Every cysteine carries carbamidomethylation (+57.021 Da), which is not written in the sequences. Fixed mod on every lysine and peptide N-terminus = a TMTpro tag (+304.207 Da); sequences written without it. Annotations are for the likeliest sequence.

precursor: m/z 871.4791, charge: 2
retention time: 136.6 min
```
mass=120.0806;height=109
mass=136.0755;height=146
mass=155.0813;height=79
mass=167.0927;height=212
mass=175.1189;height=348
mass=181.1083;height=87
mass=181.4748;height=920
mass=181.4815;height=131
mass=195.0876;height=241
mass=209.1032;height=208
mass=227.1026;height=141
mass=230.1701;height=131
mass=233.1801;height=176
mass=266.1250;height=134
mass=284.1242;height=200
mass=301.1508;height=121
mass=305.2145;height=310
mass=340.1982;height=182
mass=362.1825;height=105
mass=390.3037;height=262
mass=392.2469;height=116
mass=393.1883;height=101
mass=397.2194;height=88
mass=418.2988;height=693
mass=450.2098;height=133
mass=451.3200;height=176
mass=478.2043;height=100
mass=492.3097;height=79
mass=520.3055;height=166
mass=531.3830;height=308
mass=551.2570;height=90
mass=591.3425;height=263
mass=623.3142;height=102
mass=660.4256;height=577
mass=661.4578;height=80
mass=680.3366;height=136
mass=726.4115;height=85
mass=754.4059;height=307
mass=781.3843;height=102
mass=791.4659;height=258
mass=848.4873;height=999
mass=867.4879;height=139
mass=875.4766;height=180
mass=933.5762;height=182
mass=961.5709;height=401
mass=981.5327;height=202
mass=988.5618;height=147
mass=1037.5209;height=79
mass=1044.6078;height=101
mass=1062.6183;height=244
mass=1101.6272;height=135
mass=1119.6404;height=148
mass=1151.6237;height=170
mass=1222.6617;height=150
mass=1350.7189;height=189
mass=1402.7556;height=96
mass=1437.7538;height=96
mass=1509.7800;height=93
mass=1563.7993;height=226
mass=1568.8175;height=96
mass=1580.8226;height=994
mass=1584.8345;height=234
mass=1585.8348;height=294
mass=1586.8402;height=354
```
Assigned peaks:
175.1189  y1
875.4766  y8
988.5618  y9
1151.6237  y10
1222.6617  y11
1350.7189  y13
392.2469  b1
520.3055  b3
591.3425  b4
754.4059  b5
867.4879  b6
981.5327  b8
492.3097  a3
726.4115  a5
136.0755  imm Y
305.2145  intact tag
Ranked matches:
  SGAAYIGGICSLLR	secure
Mods: only the fixed ones
Formula: C70[13C]7H129N19[15N]2O22S
Monoisotopic mass: 1740.9517 Da
Error: -4.6 ppm
Intensity explained: 21%
Bonds covered: 7 of 13
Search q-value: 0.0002
Source protein: Disintegrin and metalloproteinase domain-containing protein 22 (Adam22, Q9R1V6)
Order not fixed by the main ion series: G2-A3, I9-L13

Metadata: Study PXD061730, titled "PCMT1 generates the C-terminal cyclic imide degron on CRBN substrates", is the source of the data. Species listed for the study: Homo sapiens and Mus musculus. Recorded for this sample: run type: fraction series; material: hippocampus; tmt channels: wild type and Crbn knockout mice (4 each); fraction: 10. Enzymatic digestion was performed using trypsin. Acquired on Orbitrap Eclipse with HCD.